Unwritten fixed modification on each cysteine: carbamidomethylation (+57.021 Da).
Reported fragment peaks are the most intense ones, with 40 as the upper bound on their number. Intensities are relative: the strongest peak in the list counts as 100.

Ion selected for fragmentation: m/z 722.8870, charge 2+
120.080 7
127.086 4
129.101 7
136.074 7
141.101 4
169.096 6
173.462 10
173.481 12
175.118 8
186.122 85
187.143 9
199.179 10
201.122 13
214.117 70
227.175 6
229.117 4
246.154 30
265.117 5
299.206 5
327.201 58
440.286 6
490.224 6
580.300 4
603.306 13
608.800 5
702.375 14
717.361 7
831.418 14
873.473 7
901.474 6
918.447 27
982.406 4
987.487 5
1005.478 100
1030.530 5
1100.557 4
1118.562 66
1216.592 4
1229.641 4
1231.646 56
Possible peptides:
1. NVLLSSEVLEDAR (99%)
Elemental formula: C61H105N17O23; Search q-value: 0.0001; Neutral mass: 1443.759 Da; Residues whose order the peaks leave open: N1-V2, E10-D11
Fragment annotation:
120.080 7 ?
127.086 4 ?
129.101 7 ?
136.074 7 ?
141.101 4 ?
169.096 6 ?
173.462 10 ?
173.481 12 ?
175.118 8 y1
186.122 85 a2
187.143 9 ?
199.179 10 int(LL-CO)
201.122 13 int(LS)
214.117 70 b2
227.175 6 int(LL)
229.117 4 int(EV)
246.154 30 y2
265.117 5 ?
299.206 5 a3
327.201 58 b3
440.286 6 b4
490.224 6 y4
580.300 4 ?
603.306 13 y5
608.800 5 ?
702.375 14 y6
717.361 7 ?
831.418 14 y7
873.473 7 ?
901.474 6 ?
918.447 27 y8
982.406 4 ?
987.487 5 ?
1005.478 100 y9
1030.530 5 ?
1100.557 4 y10-H2O
1118.562 66 y10
1216.592 4 ?
1229.641 4 ?
1231.646 56 y11

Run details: Sample from Labeo rohita. Experimental condition: material: intestine tissue; treatment: vehicle (PBS injection); time: 48 hours post infection. Proteins were proteolysed with trypsin. Spectra from Orbitrap Fusion, fragmentation method HCD.